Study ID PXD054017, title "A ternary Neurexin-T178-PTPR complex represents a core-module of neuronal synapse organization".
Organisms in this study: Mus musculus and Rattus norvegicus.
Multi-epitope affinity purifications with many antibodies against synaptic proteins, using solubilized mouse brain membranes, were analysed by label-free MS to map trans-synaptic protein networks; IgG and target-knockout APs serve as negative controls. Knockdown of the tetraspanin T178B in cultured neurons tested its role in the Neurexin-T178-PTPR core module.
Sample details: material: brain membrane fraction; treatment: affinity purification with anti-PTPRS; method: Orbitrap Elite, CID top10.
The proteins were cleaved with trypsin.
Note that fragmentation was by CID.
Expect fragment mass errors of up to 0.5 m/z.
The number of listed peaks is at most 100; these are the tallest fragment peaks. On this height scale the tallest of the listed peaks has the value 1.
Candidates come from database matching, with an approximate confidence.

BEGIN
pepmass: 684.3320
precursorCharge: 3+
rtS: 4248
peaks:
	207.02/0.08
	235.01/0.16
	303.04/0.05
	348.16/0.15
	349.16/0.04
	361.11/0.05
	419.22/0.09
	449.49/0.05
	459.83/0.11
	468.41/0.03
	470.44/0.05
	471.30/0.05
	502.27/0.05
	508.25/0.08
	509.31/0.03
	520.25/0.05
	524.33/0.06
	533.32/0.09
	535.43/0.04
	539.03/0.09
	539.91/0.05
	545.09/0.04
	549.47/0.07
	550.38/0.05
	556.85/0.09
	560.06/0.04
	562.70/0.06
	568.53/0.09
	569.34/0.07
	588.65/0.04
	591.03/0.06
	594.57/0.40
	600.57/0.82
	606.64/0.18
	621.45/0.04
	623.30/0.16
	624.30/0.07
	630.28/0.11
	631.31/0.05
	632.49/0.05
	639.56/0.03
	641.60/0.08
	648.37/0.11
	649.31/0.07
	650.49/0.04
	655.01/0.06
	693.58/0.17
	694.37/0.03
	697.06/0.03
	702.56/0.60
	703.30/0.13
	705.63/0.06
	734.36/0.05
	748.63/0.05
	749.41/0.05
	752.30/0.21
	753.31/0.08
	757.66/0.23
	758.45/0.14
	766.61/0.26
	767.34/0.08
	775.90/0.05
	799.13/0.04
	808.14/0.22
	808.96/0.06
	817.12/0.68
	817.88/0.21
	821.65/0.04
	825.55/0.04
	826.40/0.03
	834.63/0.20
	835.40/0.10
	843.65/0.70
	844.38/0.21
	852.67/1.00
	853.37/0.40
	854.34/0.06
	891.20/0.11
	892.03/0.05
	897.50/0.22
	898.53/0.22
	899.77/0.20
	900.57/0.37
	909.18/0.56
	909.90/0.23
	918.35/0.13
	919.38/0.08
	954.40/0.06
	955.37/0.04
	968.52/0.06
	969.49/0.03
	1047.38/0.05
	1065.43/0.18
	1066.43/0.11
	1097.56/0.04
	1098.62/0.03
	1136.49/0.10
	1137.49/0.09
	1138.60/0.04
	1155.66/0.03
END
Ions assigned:
ion	m/z
y2+	361.11
y3+	508.25
y4+	623.30
y5+	752.30
y6+	853.37
y7+	954.40
y8+	1065.43
y8++	533.32
y9+	1136.49
y12++	702.56
y13++	766.61
y14++	817.12
y15++	852.67
y16++	909.18
b2+	235.01
b3+	348.16
b4+	419.22
b5+	520.25
b6+	648.37
b11+	1097.56
y8-H2O+	1047.38
b5-H2O+	502.27
b6-H2O+	630.28
b9-H2O+	897.50
b10-H2O+	968.52
a2+	207.02
y3+ iso1	509.31
y4+ iso1	624.30
y5+ iso1	753.31
y6+ iso1	854.34
y7+ iso1	955.37
y8+ iso1	1066.43
b11+ iso1	1098.62
y9+ iso1	1137.49
Top hit: AYIATQGPLAE(-h2o)TTEDFWR
Conf.: toss-up, 55%
Close rivals: AYIATQGPLAET(-h2o)TEDFWR - long shot, 30%
The peaks do not settle the modification site.